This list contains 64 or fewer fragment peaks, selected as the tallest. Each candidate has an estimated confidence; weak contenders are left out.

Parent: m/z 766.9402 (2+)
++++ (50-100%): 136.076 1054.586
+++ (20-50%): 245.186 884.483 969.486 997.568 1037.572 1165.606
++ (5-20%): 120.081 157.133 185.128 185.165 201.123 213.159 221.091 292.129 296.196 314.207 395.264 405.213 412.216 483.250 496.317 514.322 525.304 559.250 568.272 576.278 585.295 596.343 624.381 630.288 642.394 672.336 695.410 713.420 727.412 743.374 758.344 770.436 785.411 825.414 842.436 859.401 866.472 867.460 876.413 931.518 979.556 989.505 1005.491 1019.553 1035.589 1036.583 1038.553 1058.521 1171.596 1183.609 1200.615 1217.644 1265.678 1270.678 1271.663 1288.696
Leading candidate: IVTVTGAAGNIGYALL
P(correct): 99%
Molecular formula: C70H117N17O21
Backbone bonds with an ion: 10 of 15
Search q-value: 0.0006
Cleavage: one end was not made by the enzyme
Residues the ladder does not order: I1-V2, V4-T5, G6-A8
Peak assignments:
immonium Y 136.076
internal AL-28 157.133
internal AL 185.128
a2 185.165
internal VT 201.123
b2 213.159
internal GY 221.091
y2 245.186
internal GYA 292.129
b3-18 296.196
b3 314.207
b4-18 395.264
internal IGYA 405.213
b5-18 496.317
b5 514.322
b8-18 695.410
b8 713.420
b9 770.436
b10-18 866.472
b10-17 867.460
b10 884.483
b11-18 979.556
b11 997.568
y11 1019.553
b12-18 1036.583
b12-17 1037.572
b12 1054.586
b13-17 1200.615
b13 1217.644
b14-18 1270.678
b14-17 1271.663
b14 1288.696

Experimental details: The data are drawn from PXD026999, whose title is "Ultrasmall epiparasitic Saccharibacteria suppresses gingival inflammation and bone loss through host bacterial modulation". Material from Schaalia odontolytica was analysed. Sample details: material: cell wall; medium: brain heart infusion (BHI) broth; time: 24 h growth; extract: mutanolysin-released cell wall proteins. Cleaved with trypsin. Instrument: Orbitrap Fusion.